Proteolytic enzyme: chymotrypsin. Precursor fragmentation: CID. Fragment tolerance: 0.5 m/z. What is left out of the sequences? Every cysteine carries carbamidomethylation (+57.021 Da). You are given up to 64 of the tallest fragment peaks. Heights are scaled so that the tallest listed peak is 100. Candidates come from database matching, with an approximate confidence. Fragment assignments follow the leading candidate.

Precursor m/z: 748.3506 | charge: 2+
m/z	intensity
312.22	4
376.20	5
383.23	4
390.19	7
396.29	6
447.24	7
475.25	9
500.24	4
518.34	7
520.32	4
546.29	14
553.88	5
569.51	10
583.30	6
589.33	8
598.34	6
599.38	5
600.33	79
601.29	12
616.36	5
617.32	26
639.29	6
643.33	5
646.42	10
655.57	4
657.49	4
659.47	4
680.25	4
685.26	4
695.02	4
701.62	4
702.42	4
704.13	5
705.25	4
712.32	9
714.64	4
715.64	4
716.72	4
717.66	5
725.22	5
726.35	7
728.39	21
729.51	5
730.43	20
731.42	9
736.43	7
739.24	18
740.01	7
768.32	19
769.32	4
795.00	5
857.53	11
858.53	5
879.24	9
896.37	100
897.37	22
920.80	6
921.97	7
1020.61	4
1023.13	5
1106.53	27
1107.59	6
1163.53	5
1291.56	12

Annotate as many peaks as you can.
y3 +GQW 390.19, y5 +PL 600.33, y6 +Q 728.39, y7 +E 857.53, b5 639.29, b6 +E 768.32, b7 +Q 896.37, b9 +PL 1106.53, b10 +G 1163.53, b11 +Q 1291.56, b11++ 646.42, y5-NH3 583.30, precursor-H2O++ 739.24, y5 13C 601.29, y6 13C 729.51, b6 13C 769.32, y7 13C 858.53, b7 13C 897.37, b9 13C 1107.59

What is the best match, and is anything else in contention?
[-17.0265]-QRNEQEQPLGQW
Conf.: firm
Lower-ranked matches: nothing close